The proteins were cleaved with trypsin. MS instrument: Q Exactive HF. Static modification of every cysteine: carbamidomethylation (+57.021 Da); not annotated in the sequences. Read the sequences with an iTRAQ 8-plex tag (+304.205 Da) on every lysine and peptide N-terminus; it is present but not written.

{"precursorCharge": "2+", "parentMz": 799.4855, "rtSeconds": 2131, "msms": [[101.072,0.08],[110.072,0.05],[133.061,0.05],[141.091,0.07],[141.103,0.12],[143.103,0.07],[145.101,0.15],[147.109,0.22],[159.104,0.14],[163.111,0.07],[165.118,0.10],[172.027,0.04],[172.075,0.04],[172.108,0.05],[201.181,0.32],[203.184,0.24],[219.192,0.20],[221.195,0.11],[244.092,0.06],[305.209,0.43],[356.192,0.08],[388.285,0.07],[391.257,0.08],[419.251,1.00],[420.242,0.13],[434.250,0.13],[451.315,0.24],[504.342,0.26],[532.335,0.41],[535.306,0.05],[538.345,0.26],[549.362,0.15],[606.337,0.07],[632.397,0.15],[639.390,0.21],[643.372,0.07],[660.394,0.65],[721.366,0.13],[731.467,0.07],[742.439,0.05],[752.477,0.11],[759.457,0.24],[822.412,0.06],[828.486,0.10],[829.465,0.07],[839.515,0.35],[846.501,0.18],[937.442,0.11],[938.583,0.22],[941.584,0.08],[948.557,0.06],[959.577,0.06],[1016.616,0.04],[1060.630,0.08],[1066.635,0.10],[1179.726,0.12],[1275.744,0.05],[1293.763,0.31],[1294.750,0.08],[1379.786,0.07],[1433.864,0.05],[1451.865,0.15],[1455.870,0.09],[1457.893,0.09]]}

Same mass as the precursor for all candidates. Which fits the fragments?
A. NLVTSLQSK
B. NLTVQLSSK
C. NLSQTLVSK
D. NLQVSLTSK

The answer is NLQVSLTSK, option D.

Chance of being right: 0.99
Peaks accounted for:
101.07 → Imm-Q
305.21 → whole tag
391.26 → a1
419.25 → b1
451.32 → y1
504.34 → a2
532.34 → b2
538.35 → y2
632.40 → a3
639.39 → y3
643.37 → b3-NH3
660.39 → b3
731.47 → a4
742.44 → b4-NH3
752.48 → y4
759.46 → b4
828.49 → b5-H2O
829.47 → b5-NH3
839.52 → y5
846.50 → b5
938.58 → y6
941.58 → b6-H2O
959.58 → b6
1060.63 → b7
1066.64 → y7
1179.73 → y8